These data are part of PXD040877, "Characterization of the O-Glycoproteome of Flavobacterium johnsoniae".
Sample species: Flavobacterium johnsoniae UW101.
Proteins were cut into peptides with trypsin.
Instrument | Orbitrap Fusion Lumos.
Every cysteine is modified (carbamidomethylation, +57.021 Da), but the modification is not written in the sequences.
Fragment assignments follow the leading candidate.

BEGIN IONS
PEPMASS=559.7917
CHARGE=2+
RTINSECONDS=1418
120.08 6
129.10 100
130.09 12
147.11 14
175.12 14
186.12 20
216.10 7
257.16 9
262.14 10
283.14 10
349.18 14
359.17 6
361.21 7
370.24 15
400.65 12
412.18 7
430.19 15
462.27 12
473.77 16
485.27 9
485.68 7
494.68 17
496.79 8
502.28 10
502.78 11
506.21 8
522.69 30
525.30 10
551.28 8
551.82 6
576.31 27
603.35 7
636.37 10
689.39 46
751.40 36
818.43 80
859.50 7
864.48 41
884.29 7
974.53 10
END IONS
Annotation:
175.12 → y1
349.18 → y3
462.27 → y4
576.31 → y5
689.39 → y6
818.43 → y7
473.77 → y8++
502.28 → y9++
430.19 → b4
283.14 → b3-H2O
412.18 → b4-H2O
551.28 → p-NH3++
485.27 → int. KELN
502.78 → y9++ M+1
Hits:
1. DGKELNLSSR (99%)
Modifications: none; Molecular formula: C45H79N15O18; Calculated mass: 1117.5728 Da; Precursor mass error: -3.5 ppm; Share of listed intensity explained: 40%; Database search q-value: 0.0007; Protein: Two component transcriptional regulator, winged helix family (Fjoh_3918, A5FCZ9); Protein positions: 147-156; Taxon: Flavobacterium johnsoniae; Order not fixed by the main ion series: none